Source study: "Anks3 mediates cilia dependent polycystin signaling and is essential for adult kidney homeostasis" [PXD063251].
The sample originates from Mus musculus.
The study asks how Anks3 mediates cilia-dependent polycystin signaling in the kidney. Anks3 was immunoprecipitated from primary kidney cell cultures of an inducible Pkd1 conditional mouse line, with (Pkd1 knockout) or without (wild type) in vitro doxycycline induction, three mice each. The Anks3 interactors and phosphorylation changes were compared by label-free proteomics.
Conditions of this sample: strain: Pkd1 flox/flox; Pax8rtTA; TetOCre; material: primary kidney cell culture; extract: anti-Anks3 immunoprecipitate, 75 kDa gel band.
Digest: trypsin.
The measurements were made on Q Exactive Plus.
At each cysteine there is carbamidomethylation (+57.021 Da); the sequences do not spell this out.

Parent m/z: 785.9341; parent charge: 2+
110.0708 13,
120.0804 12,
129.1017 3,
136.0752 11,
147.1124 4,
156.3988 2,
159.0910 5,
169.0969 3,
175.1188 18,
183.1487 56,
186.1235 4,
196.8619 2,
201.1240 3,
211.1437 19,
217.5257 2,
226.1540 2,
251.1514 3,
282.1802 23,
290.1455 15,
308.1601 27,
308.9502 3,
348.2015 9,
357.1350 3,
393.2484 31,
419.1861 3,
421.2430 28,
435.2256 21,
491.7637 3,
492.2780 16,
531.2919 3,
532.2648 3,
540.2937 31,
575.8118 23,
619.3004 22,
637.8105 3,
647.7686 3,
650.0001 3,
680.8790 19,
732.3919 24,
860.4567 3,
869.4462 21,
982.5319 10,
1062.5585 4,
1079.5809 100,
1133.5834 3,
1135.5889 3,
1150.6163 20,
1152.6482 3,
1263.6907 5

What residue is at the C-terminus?
Arginine, R.

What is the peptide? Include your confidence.
[Gln->pyro-Glu]-QVPIAPLHLSLEDR (prob. 0.99)

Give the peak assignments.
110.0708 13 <imm(H)>,
120.0804 12 <unassigned>,
129.1017 3 <unassigned>,
136.0752 11 <unassigned>,
147.1124 4 <unassigned>,
156.3988 2 <unassigned>,
159.0910 5 <unassigned>,
169.0969 3 <int(AP)>,
175.1188 18 <y1+>,
183.1487 56 <int(PI-CO)>,
186.1235 4 <unassigned>,
196.8619 2 <unassigned>,
201.1240 3 <int(LS)>,
211.1437 19 <int(PI)>,
217.5257 2 <unassigned>,
226.1540 2 <unassigned>,
251.1514 3 <int(LH)>,
282.1802 23 <int(PIA)>,
290.1455 15 <y2+>,
308.1601 27 <b3+>,
308.9502 3 <unassigned>,
348.2015 9 <int(PLH)>,
357.1350 3 <unassigned>,
393.2484 31 <a4+>,
419.1861 3 <y3+>,
421.2430 28 <b4+>,
435.2256 21 <y7++>,
491.7637 3 <y8++>,
492.2780 16 <b5+>,
531.2919 3 <y9-H2O++>,
532.2648 3 <y4+>,
540.2937 31 <y9++>,
575.8118 23 <y10++>,
619.3004 22 <y5+>,
637.8105 3 <unassigned>,
647.7686 3 <unassigned>,
650.0001 3 <unassigned>,
680.8790 19 <y12++>,
732.3919 24 <y6+>,
860.4567 3 <unassigned>,
869.4462 21 <y7+>,
982.5319 10 <y8+>,
1062.5585 4 <y9-NH3+>,
1079.5809 100 <y9+>,
1133.5834 3 <y10-NH3+>,
1135.5889 3 <unassigned>,
1150.6163 20 <y10+>,
1152.6482 3 <unassigned>,
1263.6907 5 <y11+>

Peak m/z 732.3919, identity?
The signal at m/z 732.3919 is annotated y6+: the last 6 residues (LSLEDR), charge 1+.

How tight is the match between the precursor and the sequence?
Error in ppm: +1.4 (calculated m/z 785.9330).

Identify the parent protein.
Myosin phosphatase Rho-interacting protein (Mprip, P97434), residues 652 to 665 (not unique: other genes encoding it, 2).

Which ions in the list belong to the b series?
b3, b4 and b5.